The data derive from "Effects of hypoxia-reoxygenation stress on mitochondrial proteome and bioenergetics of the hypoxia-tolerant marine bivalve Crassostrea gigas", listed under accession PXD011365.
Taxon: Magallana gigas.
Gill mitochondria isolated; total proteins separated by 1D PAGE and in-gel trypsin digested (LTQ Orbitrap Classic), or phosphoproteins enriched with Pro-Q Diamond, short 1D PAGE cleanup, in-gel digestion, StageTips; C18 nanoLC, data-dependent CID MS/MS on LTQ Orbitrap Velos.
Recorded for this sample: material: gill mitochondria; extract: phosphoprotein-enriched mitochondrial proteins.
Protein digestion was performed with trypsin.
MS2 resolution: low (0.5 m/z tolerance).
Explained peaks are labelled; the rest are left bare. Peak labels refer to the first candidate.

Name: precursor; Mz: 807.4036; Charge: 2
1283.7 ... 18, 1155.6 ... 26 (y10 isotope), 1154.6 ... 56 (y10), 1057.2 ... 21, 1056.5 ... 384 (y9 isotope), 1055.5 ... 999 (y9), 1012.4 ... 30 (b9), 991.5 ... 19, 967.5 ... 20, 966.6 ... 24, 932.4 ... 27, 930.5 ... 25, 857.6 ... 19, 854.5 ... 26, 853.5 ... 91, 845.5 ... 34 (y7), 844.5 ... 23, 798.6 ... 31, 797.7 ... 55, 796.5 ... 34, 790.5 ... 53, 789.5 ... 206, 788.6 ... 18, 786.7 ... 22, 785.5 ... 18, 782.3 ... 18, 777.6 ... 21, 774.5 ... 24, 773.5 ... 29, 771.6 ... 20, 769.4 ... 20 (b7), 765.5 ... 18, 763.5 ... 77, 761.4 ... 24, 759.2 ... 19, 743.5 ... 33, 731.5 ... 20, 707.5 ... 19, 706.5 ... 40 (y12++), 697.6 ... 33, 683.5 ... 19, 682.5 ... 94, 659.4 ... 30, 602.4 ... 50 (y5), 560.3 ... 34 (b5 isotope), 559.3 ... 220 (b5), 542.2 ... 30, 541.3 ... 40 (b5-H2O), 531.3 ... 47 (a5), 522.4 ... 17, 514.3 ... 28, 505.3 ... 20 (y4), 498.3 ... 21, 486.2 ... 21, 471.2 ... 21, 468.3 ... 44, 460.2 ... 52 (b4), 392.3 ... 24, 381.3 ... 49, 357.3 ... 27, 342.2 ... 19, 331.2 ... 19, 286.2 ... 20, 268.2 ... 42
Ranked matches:
  MAQEVPINEPWTAK [high]
Theoretical neutral mass: 1612.7919 Da
Precursor error: +0.4 ppm
Bond coverage: 6 of 13
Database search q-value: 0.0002
Taxon: Magallana gigas